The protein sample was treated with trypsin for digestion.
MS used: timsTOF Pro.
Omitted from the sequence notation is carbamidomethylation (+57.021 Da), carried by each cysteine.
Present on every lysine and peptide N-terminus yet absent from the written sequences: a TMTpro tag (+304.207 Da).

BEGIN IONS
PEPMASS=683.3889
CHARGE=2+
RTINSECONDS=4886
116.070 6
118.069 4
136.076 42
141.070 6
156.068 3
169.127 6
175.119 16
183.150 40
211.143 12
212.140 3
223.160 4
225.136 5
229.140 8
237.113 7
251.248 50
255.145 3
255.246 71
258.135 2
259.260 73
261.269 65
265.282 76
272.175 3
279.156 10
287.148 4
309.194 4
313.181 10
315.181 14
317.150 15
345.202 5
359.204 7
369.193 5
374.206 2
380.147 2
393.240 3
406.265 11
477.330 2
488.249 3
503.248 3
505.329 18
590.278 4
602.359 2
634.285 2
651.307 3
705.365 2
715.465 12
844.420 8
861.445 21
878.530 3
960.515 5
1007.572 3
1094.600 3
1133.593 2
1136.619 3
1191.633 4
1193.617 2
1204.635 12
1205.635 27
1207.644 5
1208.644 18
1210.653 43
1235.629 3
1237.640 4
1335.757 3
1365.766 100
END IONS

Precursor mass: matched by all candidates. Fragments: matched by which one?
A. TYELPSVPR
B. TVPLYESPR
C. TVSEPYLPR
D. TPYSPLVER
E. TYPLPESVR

Chosen: B (TVPLYESPR). Per candidate, the matched b and y ions number 5 for A, 13 for B, 7 for C, 3 for D and 3 for E.

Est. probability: 99%
What each peak is:
  136.076 imm Y
  175.119 y1
  255.145 y2-NH3
  272.175 y2
  317.150 y5-H2O++
  359.204 y3
  406.265 b1
  477.330 a2
  488.249 y4
  505.329 b2
  634.285 y5-NH3
  651.307 y5
  715.465 b4
  844.420 y7-NH3
  861.445 y7
  878.530 b5
  960.515 y8
  1007.572 b6
  1094.600 b7
  1365.766 p